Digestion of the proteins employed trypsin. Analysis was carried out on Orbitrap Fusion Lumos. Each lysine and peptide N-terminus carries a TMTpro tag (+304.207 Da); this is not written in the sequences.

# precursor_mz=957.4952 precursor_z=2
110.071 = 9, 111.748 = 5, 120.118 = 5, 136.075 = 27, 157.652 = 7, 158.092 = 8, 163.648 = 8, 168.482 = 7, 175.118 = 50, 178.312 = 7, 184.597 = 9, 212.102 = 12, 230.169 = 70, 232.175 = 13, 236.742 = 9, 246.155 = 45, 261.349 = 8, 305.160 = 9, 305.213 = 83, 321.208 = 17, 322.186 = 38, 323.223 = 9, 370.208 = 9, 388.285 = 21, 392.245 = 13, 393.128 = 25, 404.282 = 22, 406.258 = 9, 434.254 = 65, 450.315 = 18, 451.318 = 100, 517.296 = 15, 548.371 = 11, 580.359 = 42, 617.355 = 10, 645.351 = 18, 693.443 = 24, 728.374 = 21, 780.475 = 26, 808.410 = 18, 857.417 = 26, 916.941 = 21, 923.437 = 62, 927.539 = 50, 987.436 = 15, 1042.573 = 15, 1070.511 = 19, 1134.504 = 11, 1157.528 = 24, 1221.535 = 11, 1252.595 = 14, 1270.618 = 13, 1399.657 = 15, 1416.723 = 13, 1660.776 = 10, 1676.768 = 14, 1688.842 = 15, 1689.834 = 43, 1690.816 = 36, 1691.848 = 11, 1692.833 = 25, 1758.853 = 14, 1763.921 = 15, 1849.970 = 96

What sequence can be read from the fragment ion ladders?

Neutral precursor mass: 1912.976 Da, from m/z 957.4952 at charge 2+.

y series, C-terminal residue first, counted from water plus a proton (19.018):
y1 451.318: +432.300 = K(+304.21)
y2 580.359: +129.041 = E
y3 693.443: +113.084 = L/I
y4 780.475: +87.032 = S
y5 927.539: +147.064 = F
y6 1042.573: +115.034 = D
From the end of the y ladder to the whole peptide (MH+): 871.41 = residues left unassigned

b series from the N-terminal end, starting value H+ (1.007):
b1 434.254: +433.247 = E with the terminal +304.21
b(n) 987.436: +553.182 = residues left unassigned
b(n) 1134.504: +147.068 = F
b(n) 1221.535: +87.031 = S
Step from the last b ion to MH+ less water: 674.44 = residues left unassigned

Between the cleavages of b 434.254 and y 1042.573, by the precursor mass: 438.16 = residues left unassigned

Result: E(438.16 Da)DFSLEK, incomplete where a mass is shown. Mass does not tell L from I, so L stands for either.

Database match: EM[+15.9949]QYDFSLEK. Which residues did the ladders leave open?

- M[+15.9949]QY: calculated 438.157, observed 438.16
Peptide mass: 1912.974 Da (calculated).

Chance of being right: 99%
What each peak is: 451.318 = y1, 580.359 = y2, 693.443 = y3, 780.475 = y4, 927.539 = y5, 1042.573 = y6, 434.254 = b1, 987.436 = b5, 1134.504 = b6, 1221.535 = b7, 1416.723 = y9-64, 645.351 = b3-64, 808.410 = b4-64, 923.437 = b5-64, 1070.511 = b6-64, 1270.618 = b8-64, 1399.657 = b9-64, 406.258 = a1, 136.075 = imm(Y), 305.213 = tag ion